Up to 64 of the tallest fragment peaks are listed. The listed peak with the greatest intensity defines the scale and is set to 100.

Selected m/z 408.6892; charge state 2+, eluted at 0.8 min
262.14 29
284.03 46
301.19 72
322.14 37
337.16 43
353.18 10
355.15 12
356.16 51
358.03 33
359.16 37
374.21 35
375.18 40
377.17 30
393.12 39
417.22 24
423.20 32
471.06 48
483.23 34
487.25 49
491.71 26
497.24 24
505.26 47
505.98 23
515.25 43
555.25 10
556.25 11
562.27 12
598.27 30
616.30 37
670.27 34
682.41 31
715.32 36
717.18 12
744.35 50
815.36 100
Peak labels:
487.25: y4-H2O
505.26: y4
359.16: y3-H2O
616.30: y5-H2O
670.27: b6
377.17: y3
262.14: y2
353.18: y6²⁺
555.25: b5
Rank 1: [Gln->pyro-Glu]-QAEKDDK
Chance of being right: 0.99
Alternative assignments: none
Formula: C33H53N9O15; Cleavages seen: 5 of 6; From protein: 1-deoxy-D-xylulose-5-phosphate synthase (dxs, B8GXC4); Protein positions: 331-337; Precursor neutral mass: 815.364 Da; Order not fixed by the main ion series: A2-E3

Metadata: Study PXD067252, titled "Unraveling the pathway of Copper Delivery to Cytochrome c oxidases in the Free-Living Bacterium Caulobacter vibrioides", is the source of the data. Sample: Caulobacter vibrioides NA1000. Digestion: trypsin. Instrument used: timsTOF Pro.